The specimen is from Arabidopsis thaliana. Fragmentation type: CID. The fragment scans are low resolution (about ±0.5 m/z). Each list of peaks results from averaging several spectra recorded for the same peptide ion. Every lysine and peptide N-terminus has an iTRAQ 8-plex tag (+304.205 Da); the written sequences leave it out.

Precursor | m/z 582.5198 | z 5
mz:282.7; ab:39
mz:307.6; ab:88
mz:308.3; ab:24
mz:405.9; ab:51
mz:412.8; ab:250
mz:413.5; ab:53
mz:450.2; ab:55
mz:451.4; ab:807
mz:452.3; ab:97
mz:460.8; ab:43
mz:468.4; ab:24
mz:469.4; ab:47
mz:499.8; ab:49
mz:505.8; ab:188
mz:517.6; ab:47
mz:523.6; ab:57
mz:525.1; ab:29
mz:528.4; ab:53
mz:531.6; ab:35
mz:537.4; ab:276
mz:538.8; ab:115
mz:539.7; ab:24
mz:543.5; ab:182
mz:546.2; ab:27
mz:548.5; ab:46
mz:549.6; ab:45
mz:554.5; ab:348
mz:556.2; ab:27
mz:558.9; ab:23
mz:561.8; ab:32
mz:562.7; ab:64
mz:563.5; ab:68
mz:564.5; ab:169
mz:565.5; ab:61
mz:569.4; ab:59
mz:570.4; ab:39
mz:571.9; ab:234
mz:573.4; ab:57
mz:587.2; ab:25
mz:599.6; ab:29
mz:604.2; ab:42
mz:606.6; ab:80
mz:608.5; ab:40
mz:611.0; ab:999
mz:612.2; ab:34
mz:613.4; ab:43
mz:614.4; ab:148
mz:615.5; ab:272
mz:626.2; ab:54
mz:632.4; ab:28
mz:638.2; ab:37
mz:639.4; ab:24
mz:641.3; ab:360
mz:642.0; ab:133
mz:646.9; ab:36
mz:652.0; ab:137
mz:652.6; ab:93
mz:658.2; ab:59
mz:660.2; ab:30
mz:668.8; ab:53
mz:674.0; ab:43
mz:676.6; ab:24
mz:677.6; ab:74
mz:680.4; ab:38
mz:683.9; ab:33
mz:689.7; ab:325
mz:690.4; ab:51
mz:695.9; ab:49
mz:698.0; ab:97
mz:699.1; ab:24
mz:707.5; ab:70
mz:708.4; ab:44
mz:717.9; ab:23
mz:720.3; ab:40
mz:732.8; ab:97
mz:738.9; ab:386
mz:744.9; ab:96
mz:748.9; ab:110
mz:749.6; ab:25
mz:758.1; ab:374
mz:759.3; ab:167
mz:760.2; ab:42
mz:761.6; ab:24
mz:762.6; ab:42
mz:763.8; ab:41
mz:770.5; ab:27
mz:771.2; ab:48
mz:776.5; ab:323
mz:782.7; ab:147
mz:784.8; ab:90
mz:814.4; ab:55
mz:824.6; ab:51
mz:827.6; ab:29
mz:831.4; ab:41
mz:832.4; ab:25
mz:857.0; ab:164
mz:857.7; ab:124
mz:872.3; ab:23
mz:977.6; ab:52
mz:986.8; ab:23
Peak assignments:
- 451.4: y(1)
- 564.5: y(2)
- 677.6: y(3)
- 824.6: y(4)
- 412.8: y(4)(2+)
- 698.0: y(9)(2+)
- 632.4: b(3)
- 758.1: b(11)(2+)
- 614.4: b(3)-H2O
- 748.9: y(10)(2+) or b(11)-H2O(2+)
- 452.3: y(1) iso1
- 565.5: y(2) iso1
Likeliest peptide: IITHPNFN(+0.98)GNTLDNDIM(+15.99)LIK
Match confidence: favoured
Other possibilities: IITHPN(+0.98)FNGNTLDNDIM(+15.99)LIK (outside chance); IITHPNFNGN(+0.98)TLDNDIM(+15.99)LIK (outside chance)
The fragments leave the site open.